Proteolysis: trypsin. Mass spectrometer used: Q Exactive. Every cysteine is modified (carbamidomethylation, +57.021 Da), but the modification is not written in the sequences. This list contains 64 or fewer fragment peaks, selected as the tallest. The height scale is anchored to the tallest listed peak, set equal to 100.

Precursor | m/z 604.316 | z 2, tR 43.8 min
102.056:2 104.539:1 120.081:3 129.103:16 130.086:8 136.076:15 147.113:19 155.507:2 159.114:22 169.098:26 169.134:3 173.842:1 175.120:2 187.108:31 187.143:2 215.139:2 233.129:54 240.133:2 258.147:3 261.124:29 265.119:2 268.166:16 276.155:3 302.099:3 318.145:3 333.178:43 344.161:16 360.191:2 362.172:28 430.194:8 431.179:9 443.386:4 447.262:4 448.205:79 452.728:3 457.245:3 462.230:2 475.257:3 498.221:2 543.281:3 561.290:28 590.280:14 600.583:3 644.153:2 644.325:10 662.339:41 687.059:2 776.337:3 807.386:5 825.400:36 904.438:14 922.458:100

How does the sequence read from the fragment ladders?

In neutral form, the 2+ precursor at m/z 604.316 has a mass of 1206.617 Da.

The y ladder begins at 19.018 (water plus a proton) and is read from the C-terminus:
y1 147.113: +128.095 = K
y2 276.155: +129.042 = E
y3 333.178: +57.023 = G
y4 448.205: +115.027 = a gap consistent with D
y5 561.290: +113.085 = L/I
y6 662.339: +101.049 = T
y7 825.400: +163.061 = Y
y8 922.458: +97.058 = P
Step from the last y ion to MH+: 285.17 = a mass that would fit V + W

Result: [gap 285.17]PYTL[gap 115.027]GEK, incomplete where a mass is shown. Read L as L or I.

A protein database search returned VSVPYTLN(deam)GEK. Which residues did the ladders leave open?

- VSV: calculated 285.169, observed 285.17
- N(deam): calculated 115.027, observed 115.027
Peptide mass: 1206.613 Da (calculated).

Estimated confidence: 99%
Annotation: imm(E) at 102.056 | y1-H2O at 129.103 | y1-NH3 at 130.086 | imm(Y) at 136.076 | y1 at 147.113 | a2 at 159.114 | b2-H2O at 169.098 | b2 at 187.108 | int TL-CO at 187.143 | int TL at 215.139 | int PY-CO at 233.129 | y2-H2O at 258.147 | int PY at 261.124 | int YT at 265.119 | b3-H2O at 268.166 | y2 at 276.155 | int N(deam)GE at 302.099 | y3 at 333.178 | int PYT-H2O at 344.161 | int VPY at 360.191 | int PYT at 362.172 | y4-H2O at 430.194 | y4-NH3 at 431.179 | y4 at 448.205 | y8-H2O 2+ at 452.728 | int PYTL at 475.257 | y5-H2O at 543.281 | y5 at 561.290 | int PYTLN(deam) at 590.280 | y6-H2O at 644.325 | y6 at 662.339 | y7-H2O at 807.386 | y7 at 825.400 | y8-H2O at 904.438 | y8 at 922.458